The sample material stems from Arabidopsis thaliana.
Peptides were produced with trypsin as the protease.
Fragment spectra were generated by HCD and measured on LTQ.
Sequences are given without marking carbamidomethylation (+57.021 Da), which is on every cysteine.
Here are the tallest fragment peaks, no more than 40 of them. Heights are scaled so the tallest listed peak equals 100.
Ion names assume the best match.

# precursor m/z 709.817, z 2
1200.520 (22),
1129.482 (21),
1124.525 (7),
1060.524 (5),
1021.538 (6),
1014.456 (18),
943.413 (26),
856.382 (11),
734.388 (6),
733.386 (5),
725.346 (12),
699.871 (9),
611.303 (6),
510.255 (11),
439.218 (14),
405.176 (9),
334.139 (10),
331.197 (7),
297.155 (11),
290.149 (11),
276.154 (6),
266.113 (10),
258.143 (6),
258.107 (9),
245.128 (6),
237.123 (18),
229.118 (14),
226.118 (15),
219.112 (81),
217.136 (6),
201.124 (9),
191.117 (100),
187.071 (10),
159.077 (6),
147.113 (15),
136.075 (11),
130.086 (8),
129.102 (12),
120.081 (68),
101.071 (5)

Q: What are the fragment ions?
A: 147.11 is y1, 276.15 is y2, 439.22 is y3, 510.26 is y4, 611.30 is y5, 725.35 is y6, 856.38 is y7, 943.41 is y8, 1014.46 is y9, 1129.48 is y10, 1200.52 is y11, 219.11 is b2, 290.15 is b3, 405.18 is b4, 129.10 is y1-H2O, 130.09 is y1-NH3, 258.14 is y2-H2O, 191.12 is a2, 159.08 is int. AS, 187.07 is int. AD, 258.11 is int. ADA, 334.14 is int. FAD, 120.08 is imm(F), 136.08 is imm(Y)

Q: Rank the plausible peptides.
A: AFADASMNTAYEK 99%

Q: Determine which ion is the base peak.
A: At m/z 191.117 the ion is a2, which denotes the first 2 residues (AF), charge 1+, minus CO.

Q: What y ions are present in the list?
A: y1, y2, y3, y4, y5, y6, y7, y8, y9, y10 and y11.

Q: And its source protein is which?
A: Cytosolic isocitrate dehydrogenase [NADP] (CICDH, Q9SRZ6), residues 191 to 203.

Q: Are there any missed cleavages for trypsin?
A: None were missed.